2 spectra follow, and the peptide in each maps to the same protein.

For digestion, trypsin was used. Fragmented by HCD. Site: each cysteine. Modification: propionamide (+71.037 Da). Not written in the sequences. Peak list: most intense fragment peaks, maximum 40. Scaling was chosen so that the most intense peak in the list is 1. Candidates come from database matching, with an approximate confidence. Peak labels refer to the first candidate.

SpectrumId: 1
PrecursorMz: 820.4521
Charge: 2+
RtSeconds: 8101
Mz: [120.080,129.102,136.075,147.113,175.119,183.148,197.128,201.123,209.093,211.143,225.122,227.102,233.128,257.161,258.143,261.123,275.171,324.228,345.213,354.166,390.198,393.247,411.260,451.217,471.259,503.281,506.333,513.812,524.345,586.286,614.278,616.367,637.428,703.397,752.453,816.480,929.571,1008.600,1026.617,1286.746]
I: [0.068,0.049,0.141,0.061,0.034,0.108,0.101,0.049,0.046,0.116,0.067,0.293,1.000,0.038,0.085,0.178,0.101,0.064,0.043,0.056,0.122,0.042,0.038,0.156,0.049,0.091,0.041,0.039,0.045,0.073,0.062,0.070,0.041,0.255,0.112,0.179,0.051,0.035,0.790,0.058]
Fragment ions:
129.102	y1-18
136.075	imm(Y)
147.113	y1
183.148	PL-28 internal
197.128	a2
201.123	LS internal
209.093	EP-18 internal
211.143	PL internal
225.122	b2
227.102	EP internal
233.128	PY-28 internal
257.161	y2-18
258.143	y2-17
261.123	PY internal
275.171	y2
324.228	PLL internal
354.166	b3
390.198	y3
411.260	PLLS internal
451.217	b4
471.259	PYPL internal
503.281	y4
513.812	y9^2
524.345	PLLSL internal
586.286	a5
614.278	b5
616.367	y5
637.428	PLLSLL internal
703.397	y6
816.480	y7
929.571	y8
1008.600	y9-18
1026.617	y9
1286.746	y11
Peptide call: (-17.03)-QLEPYPLLSLLDQK
Match confidence: very strong

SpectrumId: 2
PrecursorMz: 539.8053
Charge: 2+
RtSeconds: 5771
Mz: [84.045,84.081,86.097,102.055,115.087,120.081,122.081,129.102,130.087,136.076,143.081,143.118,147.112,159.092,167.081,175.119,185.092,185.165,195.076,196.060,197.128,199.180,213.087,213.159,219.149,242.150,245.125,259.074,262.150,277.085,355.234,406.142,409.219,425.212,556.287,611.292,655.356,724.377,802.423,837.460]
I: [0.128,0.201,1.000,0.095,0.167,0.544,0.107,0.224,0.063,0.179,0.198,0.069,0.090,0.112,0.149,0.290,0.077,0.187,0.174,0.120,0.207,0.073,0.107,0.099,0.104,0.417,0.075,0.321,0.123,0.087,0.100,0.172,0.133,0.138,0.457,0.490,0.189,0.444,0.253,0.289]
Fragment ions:
86.097	imm(L/I)
115.087	a2
136.076	imm(Y)
143.081	b2
159.092	imm(W)
175.119	y1
185.165	VL-28 internal
213.159	VL internal
242.150	b3
245.125	y2-17
262.150	y2
355.234	b4
425.212	y3
611.292	y4
724.377	y5
837.460	y6
Peptide call: AAVLLWYSR
Match confidence: very strong

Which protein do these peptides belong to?
Acetyl-CoA carboxylase (PANT1444_LOCUS14219, A0A7S0EWT1, Phaeocystis antarctica).

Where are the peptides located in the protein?
AAVLLWYSR (219-227), QLEPYPLLSLLDQK (622-635).

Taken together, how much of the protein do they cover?
The protein has 1322 residues and they cover 23 of them (2%).